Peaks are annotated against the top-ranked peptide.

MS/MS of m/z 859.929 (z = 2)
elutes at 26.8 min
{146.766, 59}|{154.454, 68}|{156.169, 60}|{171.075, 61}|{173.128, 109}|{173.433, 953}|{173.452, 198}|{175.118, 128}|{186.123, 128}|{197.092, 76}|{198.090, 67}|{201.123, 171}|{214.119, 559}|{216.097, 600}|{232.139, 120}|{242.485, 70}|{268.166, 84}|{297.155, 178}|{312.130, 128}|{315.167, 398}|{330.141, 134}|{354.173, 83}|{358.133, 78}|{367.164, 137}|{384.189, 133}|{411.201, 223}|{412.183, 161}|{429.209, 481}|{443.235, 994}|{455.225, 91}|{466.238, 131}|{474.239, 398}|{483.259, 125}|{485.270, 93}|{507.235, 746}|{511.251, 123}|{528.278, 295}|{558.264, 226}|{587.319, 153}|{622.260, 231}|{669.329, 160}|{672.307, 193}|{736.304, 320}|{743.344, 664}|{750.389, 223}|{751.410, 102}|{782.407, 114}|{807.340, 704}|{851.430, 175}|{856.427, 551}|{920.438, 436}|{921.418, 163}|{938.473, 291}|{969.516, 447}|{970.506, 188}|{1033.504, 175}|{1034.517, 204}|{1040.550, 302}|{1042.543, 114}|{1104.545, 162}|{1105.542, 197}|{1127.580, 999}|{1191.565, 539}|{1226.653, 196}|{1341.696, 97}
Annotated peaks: 175.12 y1, 232.14 y2, 507.24 y4, 622.26 y5, 736.30 y6, 807.34 y7, 1033.50 y9, 1104.55 y10, 1191.57 y11, 214.12 b2, 315.17 b3, 429.21 b4, 528.28 b5, 443.24 y4-CH4SO, 558.26 y5-CH4SO, 672.31 y6-CH4SO, 743.34 y7-CH4SO, 856.43 y8-CH4SO, 969.52 y9-CH4SO, 1040.55 y10-CH4SO, 1127.58 y11-CH4SO, 1226.65 y12-CH4SO, 197.09 b2-NH3, 297.16 b3-H2O, 411.20 b4-H2O, 412.18 b4-NH3, 511.25 b5-NH3, 782.41 b8-NH3, 186.12 a2, 312.13 internal NTN-H2O, 330.14 internal NTN, 358.13 internal NN[Deamidated]Q, 1105.54 y10+i
Call: VNTNVSALIANN[Deamidated]QM[Oxidation]GR (0.95)
Theoretical neutral mass: 1717.8417 Da | Bond coverage: 12 of 15 | Protein match: Flagellin (fliC, Q18CX7) | Residues: 3-18

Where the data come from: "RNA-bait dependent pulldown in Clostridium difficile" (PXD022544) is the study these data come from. In terms of species, the sample is from Clostridioides difficile 630. RNA-binding proteins of Clostridium difficile strain 630 were captured from cell lysate with biotinylated bait RNAs on streptavidin beads and identified by mass spectrometry. Conditions of this sample: strain: 630; material: cell lysate; extract: RNA-bait pull-down eluate (streptavidin beads). Proteolysis was carried out with trypsin. Spectra from Orbitrap Fusion, fragmentation method HCD.